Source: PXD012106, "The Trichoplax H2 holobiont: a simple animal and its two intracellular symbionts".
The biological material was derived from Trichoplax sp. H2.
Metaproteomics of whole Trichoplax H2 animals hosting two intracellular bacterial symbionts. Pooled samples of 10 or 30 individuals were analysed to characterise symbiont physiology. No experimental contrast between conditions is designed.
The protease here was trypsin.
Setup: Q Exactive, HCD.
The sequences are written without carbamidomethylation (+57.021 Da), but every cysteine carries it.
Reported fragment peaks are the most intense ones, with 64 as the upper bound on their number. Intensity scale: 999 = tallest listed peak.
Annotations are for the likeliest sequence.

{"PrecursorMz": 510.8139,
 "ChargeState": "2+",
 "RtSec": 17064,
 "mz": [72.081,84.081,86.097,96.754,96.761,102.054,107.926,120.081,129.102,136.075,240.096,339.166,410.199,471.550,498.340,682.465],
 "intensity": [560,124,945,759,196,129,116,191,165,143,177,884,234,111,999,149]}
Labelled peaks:
72.081 imm. V
86.097 imm. L/I
240.096 b2
339.166 b3
410.199 b4
498.340 y4
682.465 y6
Proposed peptides:
* [Gln->pyro-Glu]-QQVAIPIIR, confident
Modified residues: cyclisation to pyroglutamate on the N-terminus | Calculated monoisotopic mass: 1019.6128 Da | Precursor error: +0.5 ppm | Bonds covered: 4 of 8 | Source protein: Eukaryotic translation initiation factor 3 subunit L (TRIADDRAFT_63682, B3RPY6) | Protein positions: 451-459 | Measured neutral mass: 1019.613 Da